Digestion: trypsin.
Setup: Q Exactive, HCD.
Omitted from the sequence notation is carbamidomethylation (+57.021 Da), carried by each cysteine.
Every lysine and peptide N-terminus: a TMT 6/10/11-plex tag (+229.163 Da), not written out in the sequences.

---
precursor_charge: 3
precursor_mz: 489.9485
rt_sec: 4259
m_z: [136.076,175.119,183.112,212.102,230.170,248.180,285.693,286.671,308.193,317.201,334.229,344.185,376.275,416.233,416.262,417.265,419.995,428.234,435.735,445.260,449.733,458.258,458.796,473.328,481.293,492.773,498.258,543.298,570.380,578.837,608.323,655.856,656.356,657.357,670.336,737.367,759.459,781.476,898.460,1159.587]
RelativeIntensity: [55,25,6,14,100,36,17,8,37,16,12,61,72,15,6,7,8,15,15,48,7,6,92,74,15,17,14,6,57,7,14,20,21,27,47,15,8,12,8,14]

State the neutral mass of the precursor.
Evaluating 3 × (m/z − 1.00728) gives 1466.824 Da.

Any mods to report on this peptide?
No modification to report.

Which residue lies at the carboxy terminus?
Lysine, K.

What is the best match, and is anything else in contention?
1) ADRDPNPPK 0.99

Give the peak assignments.
230.170 tag ion; 473.328 y2; 376.275 y1; 344.185 b4(2+); 570.380 y3; 670.336 b4-NH3; 285.693 y3(2+); 416.233 b2; 498.258 b7(2+); 781.476 y5; 286.671 b3(2+); 898.460 b6; 449.733 b6(2+)

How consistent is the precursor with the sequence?
Against the calculated m/z of 489.9489, the error is -0.7 ppm.